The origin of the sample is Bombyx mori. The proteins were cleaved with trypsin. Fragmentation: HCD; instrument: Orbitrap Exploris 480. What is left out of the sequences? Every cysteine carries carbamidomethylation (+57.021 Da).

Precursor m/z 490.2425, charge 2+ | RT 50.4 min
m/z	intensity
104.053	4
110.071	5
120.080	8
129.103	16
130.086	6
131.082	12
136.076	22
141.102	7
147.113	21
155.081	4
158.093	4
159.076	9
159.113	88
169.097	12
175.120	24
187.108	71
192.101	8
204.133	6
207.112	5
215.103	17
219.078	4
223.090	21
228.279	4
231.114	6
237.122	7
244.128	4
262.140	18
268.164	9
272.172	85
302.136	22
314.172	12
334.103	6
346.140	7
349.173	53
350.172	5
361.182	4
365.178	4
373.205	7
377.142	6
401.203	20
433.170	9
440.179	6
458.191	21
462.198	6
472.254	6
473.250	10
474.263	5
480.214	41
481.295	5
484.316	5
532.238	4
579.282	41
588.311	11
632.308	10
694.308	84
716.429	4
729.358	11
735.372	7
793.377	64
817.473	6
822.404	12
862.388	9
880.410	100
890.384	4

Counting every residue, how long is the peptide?
Residue count: 9.

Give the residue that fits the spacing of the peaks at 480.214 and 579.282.
The spacing comes out at 99.068. That corresponds to valine (V), residue mass 99.068.

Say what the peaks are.
147.113 [y1 +K] | 262.140 [y2 +D] | 349.173 [y3 +S] | 480.214 [y4 +M] | 579.282 [y5 +V] | 694.308 [y6 +D] | 793.377 [y7 +V] | 880.410 [y8 +S] | 187.108 [b2 +VS] | 401.203 [b4 +VD] | 129.103 [y1-H2O] | 130.086 [y1-NH3] | 244.128 [y2-H2O] | 462.198 [y4-H2O] | 169.097 [b2-H2O] | 268.164 [b3-H2O] | 159.113 [a2] | 215.103 [internal VD] | 219.078 [internal MS] | 302.136 [internal SVD] | 314.172 [internal VDV] | 104.053 [Imm-M]

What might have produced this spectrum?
{"VSVDVMSDK": 0.99}

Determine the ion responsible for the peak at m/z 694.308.
The peak at m/z 694.308 belongs to y6, i.e. the last 6 residues (DVMSDK), charge 1+.

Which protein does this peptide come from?
Uncharacterized protein (A0A8R2AQY1), residues 509 to 517.

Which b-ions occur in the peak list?
b2 and b4.